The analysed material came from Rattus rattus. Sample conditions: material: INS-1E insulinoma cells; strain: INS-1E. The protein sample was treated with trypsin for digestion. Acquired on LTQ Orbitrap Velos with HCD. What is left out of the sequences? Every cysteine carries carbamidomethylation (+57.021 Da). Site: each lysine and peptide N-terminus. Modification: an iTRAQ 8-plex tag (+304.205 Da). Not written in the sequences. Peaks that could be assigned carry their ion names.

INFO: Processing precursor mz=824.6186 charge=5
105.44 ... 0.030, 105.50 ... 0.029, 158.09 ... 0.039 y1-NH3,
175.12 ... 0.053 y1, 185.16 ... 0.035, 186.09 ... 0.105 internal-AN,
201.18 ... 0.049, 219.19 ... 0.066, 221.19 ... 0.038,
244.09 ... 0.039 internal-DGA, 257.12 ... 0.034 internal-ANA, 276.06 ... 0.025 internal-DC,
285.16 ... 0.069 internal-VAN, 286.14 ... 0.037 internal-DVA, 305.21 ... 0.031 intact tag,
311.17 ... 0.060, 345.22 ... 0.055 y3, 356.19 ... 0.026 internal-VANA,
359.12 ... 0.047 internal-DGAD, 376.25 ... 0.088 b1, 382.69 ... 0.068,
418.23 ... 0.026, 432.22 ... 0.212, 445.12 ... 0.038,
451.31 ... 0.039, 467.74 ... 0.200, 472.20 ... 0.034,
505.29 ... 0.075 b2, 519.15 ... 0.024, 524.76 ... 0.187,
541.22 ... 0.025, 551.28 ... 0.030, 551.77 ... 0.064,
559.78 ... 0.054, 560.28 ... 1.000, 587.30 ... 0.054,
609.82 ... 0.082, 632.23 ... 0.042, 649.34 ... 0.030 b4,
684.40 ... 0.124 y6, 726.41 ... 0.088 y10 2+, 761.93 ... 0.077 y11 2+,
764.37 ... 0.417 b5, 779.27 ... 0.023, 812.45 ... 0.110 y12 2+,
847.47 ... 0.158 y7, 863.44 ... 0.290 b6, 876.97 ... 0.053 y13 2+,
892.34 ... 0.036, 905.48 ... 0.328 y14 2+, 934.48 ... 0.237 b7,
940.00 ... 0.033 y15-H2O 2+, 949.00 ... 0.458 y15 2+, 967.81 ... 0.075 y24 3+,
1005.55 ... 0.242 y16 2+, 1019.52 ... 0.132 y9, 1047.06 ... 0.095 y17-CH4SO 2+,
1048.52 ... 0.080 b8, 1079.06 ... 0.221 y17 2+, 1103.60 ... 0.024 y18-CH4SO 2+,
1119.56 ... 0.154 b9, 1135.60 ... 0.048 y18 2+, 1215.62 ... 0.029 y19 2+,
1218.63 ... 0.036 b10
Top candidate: AEGSDVANAVLDGADCIM(+15.99)LSGETAKGDYPLEAVR [secure]
Elemental formula: C160[13C]14H284N46[15N]2O62S2; Calculated mass: 4118.0397 Da; Mass error: +4.1 ppm; Explained intensity: 63%; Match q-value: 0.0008; Measured neutral mass: 4118.057 Da